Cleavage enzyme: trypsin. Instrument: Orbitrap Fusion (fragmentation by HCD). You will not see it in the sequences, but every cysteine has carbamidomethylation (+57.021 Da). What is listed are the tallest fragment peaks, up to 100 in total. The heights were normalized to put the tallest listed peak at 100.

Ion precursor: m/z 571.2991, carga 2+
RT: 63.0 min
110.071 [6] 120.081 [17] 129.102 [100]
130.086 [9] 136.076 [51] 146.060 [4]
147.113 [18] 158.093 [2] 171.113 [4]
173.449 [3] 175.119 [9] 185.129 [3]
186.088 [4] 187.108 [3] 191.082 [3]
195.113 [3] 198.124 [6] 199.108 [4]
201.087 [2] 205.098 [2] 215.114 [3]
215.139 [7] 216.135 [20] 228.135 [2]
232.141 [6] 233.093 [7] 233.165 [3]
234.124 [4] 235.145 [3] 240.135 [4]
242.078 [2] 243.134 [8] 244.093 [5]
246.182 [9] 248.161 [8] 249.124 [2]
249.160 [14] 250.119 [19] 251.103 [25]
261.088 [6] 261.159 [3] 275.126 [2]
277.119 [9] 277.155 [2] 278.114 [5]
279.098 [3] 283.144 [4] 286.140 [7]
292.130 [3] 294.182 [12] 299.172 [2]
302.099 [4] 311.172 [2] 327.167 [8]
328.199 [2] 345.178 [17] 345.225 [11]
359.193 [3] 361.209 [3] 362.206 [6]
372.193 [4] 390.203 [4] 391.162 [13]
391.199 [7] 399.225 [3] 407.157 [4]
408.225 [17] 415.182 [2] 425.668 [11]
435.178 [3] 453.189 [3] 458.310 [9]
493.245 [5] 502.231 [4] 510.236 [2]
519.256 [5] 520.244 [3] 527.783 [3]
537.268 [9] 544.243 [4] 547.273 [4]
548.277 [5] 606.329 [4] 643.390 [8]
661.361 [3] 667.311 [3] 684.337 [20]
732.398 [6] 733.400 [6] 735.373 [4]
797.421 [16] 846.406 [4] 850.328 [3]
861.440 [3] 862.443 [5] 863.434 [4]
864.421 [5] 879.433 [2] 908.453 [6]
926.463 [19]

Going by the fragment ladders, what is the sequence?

Given a precursor m/z of 571.2991 and a charge of 2+, the neutral mass equals 1140.584 Da.

y-ion series, C-terminus onward, starting at 19.018 (water plus a proton):
y1 147.113: +128.095 = K
y2 294.182: +147.069 = F
y3 408.225: +114.043 = N
y4 537.268: +129.043 = E
y5 684.337: +147.069 = F
y6 797.421: +113.084 = L/I
y7 926.463: +129.042 = E
Gap from the last y ion to MH+: 215.13 = a gap (could be K + S, in either order)

With a proton (1.007) as the starting point, the b ladder from the N-terminus reads:
b2 216.135: +215.128 = a gap (could be K + S, in either order)
b3 345.178: +129.043 = E

From these steps alone: [gap 215.128]ELFENFK. I and L are not distinguished.

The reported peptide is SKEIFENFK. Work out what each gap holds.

The gap of 215.128 is SK, calculated 215.127.
Its calculated mass is 1140.582 Da, and the precursor gives 1140.584.

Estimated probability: 0.99
Assigned peaks:
147.113,y1
294.182,y2
408.225,y3
537.268,y4
684.337,y5
797.421,y6
926.463,y7
527.783,y8^2
216.135,b2
345.178,b3
129.102,y1-H2O
130.086,y1-NH3
277.155,y2-NH3
391.199,y3-NH3
519.256,y4-H2O
520.244,y4-NH3
667.311,y5-NH3
908.453,y7-H2O
198.124,b2-H2O
199.108,b2-NH3
327.167,b3-H2O
372.193,int(EIF-H2O)
390.203,int(EIF)
391.162,int(FEN)
120.081,immonium F